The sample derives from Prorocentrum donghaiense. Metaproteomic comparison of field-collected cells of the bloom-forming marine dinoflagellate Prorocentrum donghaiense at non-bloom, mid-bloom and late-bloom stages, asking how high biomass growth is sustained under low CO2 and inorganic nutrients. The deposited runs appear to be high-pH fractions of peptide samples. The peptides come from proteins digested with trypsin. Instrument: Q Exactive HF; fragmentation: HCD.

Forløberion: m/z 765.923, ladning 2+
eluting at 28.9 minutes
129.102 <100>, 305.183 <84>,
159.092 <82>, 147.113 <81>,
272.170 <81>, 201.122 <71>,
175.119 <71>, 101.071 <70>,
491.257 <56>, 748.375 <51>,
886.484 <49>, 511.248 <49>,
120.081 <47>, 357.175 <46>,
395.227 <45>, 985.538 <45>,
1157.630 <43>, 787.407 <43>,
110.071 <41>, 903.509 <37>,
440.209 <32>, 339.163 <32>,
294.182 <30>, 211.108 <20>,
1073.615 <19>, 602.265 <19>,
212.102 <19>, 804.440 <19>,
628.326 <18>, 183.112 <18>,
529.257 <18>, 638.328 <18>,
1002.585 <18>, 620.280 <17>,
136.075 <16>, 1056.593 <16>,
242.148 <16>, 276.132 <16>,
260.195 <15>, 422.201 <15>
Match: EVQTAVVTQFRPR
Confidence: almost certain
PTMs: none
Calculated monoisotopic mass: 1529.8314 Da
Intensity explained: 51%
Order not fixed by the main ion series: E1-Q3, T8-R11
Peak labels:
mz,ion
272.170,y_2
201.122,a_2
175.119,y_1
101.071,immonium Q
886.484,y_7-NH3
511.248,b_5-H2O
120.081,immonium F
357.175,b_3
1157.630,y_10-NH3
787.407,y_6-NH3
903.509,y_7
440.209,b_4-H2O
339.163,b_3-H2O
211.108,b_2-H2O
1073.615,y_9
804.440,y_6
628.326,b_6
529.257,b_5
1002.585,y_8
1056.593,y_9-NH3
276.132,internal QF